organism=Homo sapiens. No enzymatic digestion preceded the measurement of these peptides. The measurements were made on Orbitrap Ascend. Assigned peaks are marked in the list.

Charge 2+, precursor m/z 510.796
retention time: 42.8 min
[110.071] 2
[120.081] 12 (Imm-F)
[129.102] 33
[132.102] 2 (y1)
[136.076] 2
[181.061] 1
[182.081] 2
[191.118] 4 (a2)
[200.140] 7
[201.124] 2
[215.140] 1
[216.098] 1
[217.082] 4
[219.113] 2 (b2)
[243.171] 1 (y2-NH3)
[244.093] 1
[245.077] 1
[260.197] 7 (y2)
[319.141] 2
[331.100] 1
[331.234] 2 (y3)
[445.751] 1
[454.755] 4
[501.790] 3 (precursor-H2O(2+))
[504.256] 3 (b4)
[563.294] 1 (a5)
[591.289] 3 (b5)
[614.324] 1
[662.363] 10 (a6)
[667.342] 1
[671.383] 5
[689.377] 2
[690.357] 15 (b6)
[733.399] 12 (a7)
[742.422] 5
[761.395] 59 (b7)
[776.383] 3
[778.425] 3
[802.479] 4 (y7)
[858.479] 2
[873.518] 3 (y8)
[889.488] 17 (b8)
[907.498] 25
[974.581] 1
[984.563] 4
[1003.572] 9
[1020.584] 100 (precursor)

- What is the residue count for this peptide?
  9 residues.

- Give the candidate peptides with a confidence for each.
  FAERSVAKL [0.99]

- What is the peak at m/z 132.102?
  At m/z 132.102: y1, corresponding to the last residue (L), charge 1+.

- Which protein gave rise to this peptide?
  Tropomyosin beta chain (TPM2, P07951), residues 241 to 249; it is shared, with other genes numbering 1.